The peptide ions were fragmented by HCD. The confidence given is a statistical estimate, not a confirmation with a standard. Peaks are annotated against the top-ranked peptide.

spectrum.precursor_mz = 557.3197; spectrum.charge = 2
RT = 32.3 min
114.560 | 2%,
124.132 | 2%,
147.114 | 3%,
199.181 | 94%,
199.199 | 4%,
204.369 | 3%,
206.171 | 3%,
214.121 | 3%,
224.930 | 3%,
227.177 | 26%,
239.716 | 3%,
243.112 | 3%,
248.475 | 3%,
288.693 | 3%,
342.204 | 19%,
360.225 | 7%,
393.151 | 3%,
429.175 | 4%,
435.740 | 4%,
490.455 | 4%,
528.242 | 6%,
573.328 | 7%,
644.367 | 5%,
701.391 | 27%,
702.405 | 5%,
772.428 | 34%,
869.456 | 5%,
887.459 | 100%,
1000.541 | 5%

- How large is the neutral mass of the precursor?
  A neutral mass of 1112.625 Da follows from (m/z − 1.00728) × 2.

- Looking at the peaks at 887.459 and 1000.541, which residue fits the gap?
  That is a gap of 113.082, so it matches leucine or isoleucine (L/I) (residue mass 113.084).

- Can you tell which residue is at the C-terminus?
  The residue is lysine (K).

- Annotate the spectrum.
  y1+: 147.114
y3+: 360.225
y5+: 573.328
y6+: 644.367
y7+: 701.391
y8+: 772.428
y9+: 887.459
y10+: 1000.541
b2+: 227.177
b3+: 342.204
y9-H2O+: 869.456
a2+: 199.181
int. NV: 214.121

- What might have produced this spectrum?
  LIDAGANVNVK
Probability: 0.99

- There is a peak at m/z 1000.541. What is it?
  For m/z 1000.541, the assignment is y10+: the last 10 residues (IDAGANVNVK), charge 1+.